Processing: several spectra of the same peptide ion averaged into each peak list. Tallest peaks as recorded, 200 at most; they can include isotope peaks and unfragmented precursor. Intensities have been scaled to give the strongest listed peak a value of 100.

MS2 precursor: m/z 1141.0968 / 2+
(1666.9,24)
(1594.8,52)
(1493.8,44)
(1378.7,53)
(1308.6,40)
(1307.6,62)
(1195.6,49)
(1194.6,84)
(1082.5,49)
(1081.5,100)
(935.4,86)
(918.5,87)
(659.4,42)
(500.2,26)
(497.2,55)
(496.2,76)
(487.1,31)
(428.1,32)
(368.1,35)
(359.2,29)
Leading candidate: GINTETATDALLYFFGAHVIK
Est. probability: 90%
Also possible: none close
Mods: none; Molecular formula: C106H161N25O31; Intensity explained: 75%; Cleavages seen: 9 of 20; Order taken from the database: G1-A7, F14-A17, V19-K21
Peak assignments:
y9+	1081.5
y8+	918.5
y10+	1194.6
y4+	496.2
y11+	1307.6
y12+	1378.7
y14+	1594.8
y10+ 13C	1195.6
y9+ 13C	1082.5
y13+	1493.8
y11+ 13C	1308.6
b4-H2O+	368.1
a5+	487.1
y3+	359.2

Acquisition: Source species: Zea mays. These are HCD spectra. Fragment m/z values are accurate only to about 0.5.